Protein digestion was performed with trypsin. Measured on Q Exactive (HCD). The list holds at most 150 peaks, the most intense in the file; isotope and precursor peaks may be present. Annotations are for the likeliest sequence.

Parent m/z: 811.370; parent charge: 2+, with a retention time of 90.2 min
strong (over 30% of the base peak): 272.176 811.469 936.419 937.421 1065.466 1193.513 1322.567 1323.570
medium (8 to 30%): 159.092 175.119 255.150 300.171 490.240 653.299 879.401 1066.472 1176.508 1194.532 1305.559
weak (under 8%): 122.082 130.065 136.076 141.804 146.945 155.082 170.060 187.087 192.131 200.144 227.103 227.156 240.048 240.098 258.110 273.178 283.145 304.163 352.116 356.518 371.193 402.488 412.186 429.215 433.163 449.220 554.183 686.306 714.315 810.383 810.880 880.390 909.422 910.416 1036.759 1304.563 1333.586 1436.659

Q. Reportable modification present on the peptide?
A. Modifications to report: none.

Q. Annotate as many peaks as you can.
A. 175.119 y1, 304.163 y2, 490.240 y3, 653.299 y4, 879.401 y6, 936.419 y7, 1065.466 y8, 1193.513 y9, 1322.567 y10, 300.171 b2, 429.215 b3, 686.306 b5, 1176.508 y9-NH3, 1304.563 y10-H2O, 272.176 a2, 155.082 int GP, 227.103 int PE, 240.098 int EQ-H2O, 258.110 int EQ, 371.193 int IEQ, 412.186 int QEGP, 136.076 Y immonium, 159.092 W immonium, 273.178 a2 13C, 937.421 y7 13C, 1066.472 y8 13C, 1323.570 y10 13C

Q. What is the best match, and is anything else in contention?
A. WIEQEGPEYWER (0.99)

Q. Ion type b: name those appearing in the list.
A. b2, b3 and b5.

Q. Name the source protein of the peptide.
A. H-2 class I histocompatibility antigen, alpha chain (H2-D1, P01895), residues 8 to 19 (other genes whose proteins hold it: 3).

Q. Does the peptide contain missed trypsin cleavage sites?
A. Count: 0.